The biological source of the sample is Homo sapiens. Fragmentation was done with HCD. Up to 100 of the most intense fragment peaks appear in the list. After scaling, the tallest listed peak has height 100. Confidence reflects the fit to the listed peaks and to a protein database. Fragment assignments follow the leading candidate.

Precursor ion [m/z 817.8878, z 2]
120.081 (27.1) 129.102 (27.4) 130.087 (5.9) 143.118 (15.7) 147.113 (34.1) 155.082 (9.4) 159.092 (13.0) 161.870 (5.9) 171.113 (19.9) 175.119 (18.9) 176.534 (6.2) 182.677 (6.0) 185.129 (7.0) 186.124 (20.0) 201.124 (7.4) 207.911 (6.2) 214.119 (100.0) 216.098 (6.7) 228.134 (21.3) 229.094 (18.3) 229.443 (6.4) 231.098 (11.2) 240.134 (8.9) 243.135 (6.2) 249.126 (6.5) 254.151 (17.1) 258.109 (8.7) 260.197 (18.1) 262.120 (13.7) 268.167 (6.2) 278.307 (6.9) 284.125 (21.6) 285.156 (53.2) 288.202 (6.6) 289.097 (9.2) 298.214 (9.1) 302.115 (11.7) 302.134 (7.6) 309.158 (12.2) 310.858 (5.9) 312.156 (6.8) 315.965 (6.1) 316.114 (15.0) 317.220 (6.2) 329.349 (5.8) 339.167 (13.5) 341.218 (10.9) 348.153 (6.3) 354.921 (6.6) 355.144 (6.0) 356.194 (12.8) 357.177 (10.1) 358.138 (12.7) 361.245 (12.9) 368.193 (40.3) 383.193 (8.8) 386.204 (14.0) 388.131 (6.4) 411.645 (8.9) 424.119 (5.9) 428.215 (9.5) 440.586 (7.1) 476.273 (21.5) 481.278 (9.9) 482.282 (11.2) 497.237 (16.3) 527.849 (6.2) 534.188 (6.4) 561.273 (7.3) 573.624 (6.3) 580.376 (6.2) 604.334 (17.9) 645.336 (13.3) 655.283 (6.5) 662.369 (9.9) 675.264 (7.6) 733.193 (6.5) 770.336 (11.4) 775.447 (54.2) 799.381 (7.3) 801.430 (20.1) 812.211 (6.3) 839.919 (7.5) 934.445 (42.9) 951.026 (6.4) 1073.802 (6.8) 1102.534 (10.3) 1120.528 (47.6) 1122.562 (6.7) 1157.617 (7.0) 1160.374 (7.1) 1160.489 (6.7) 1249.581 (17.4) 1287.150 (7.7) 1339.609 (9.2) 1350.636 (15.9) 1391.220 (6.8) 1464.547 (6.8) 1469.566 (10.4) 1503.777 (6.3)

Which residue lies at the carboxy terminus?
Residue: lysine (K).

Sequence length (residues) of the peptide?
Peptide length = 14 residues.

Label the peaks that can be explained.
147.113 (y1 +K); 260.197 (y2 +I); 361.245 (y3 +T); 476.273 (y4 +D); 604.334 (y5 +Q); 934.445 (y8 +DSQ); 1120.528 (y9 +W); 1249.581 (y10 +E); 214.119 (b2 +[Carbamyl]-AV); 285.156 (b3 +A); 386.204 (b4 +T); 129.102 (y1-18); 130.087 (y1-17); 368.193 (b4-18); 497.237 (b5-18); 186.124 (a2); 284.125 (internal ATE-18); 302.134 (internal ATE); 159.092 (immonium W)

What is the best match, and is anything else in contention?
[Carbamyl]-AVATEWDSQQDTIK [99%]

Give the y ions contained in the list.
y1, y2, y3, y4, y5, y8, y9 and y10.

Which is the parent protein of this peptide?
ATP synthase mitochondrial F1 complex assembly factor 2 (ATPAF2, Q8N5M1), residues 89 to 102.

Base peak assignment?
Peak m/z 214.119 -> b2: the first 2 residues (AV), charge 1+.